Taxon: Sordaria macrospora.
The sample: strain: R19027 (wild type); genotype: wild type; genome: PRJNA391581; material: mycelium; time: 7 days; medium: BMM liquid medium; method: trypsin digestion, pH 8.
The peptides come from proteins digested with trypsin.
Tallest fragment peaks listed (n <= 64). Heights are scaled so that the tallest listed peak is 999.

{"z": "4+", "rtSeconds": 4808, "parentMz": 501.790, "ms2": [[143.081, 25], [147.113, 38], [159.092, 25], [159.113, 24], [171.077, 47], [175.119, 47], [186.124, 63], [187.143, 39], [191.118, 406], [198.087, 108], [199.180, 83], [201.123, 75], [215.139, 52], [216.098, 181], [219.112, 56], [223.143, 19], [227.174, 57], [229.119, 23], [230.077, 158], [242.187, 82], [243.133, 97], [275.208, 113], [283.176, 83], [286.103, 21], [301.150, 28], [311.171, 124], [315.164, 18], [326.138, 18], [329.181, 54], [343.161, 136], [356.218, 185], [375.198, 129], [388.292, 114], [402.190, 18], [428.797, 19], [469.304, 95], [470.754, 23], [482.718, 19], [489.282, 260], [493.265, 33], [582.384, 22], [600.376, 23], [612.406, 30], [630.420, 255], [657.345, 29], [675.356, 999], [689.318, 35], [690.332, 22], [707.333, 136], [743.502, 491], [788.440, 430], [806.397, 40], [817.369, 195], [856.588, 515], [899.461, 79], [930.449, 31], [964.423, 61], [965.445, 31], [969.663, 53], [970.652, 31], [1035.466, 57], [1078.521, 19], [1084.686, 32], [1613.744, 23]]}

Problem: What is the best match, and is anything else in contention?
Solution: AFGKDTSVNDIILEILKK
Confidence: very high

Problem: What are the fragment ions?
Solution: 147.113 [y1] | 191.118 [a2] | 219.112 [b2] | 275.208 [y2] | 301.150 [int GKD] | 343.161 [int NDI] | 356.218 [int ILE] | 388.292 [y3] | 428.797 [y7 2+] | 469.304 [int IILE] | 612.406 [y5-H2O] | 630.420 [y5] | 689.318 [b7-H2O] | 707.333 [b7] | 743.502 [y6] | 806.397 [b8] | 856.588 [y7] | 969.663 [y8] | 1035.466 [b10] | 1084.686 [y9]